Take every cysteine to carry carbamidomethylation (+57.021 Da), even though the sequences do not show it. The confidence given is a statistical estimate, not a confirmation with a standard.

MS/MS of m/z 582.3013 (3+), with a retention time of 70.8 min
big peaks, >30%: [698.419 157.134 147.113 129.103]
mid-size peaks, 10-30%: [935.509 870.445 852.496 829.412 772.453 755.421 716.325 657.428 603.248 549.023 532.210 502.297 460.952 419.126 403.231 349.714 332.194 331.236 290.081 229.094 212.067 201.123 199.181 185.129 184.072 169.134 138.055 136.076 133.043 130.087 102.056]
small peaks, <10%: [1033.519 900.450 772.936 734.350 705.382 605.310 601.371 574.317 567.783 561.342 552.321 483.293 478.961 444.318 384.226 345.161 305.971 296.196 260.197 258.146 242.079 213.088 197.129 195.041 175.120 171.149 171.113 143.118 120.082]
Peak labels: 147.113 -> y1, 332.194 -> y3, 403.231 -> y4, 502.297 -> y5, 601.371 -> y6, 698.419 -> y7, 349.714 -> y7++, 185.129 -> b2, 345.161 -> b3, 603.248 -> b5, 716.325 -> b6, 829.412 -> b7, 900.450 -> b8, 129.103 -> y1-H2O, 130.087 -> y1-NH3, 258.146 -> y2-NH3, 852.496 -> y9-CH4SO, 157.134 -> a2, 143.118 -> internal VA-CO, 169.134 -> internal PV-CO, 171.113 -> internal VA, 197.129 -> internal PV, 290.081 -> internal CE, 296.196 -> internal PVV, 419.126 -> internal CEE, 532.210 -> internal LCEE, 102.056 -> imm(E), 133.043 -> imm(C(cam))
Proposed peptide: ALCEELLAM(+15.99)PVVAGQK - 99%
Modifications: oxidation on M9
Error: -4.5 ppm
Share of listed intensity explained: 59%
Bonds covered: 12 of 15
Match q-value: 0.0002
Species: Clostridioides difficile
Neutral mass: 1743.882 Da
Order not fixed by the main ion series: A1-L2, G14-Q15

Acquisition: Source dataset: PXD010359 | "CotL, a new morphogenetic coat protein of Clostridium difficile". Sampled organism(s): Clostridioides difficile 630. Experimental condition: strain: 630; material: spores; extract: total spore proteins, urea 8 M. Digestion was done with trypsin. Setup: Q Exactive HF, HCD.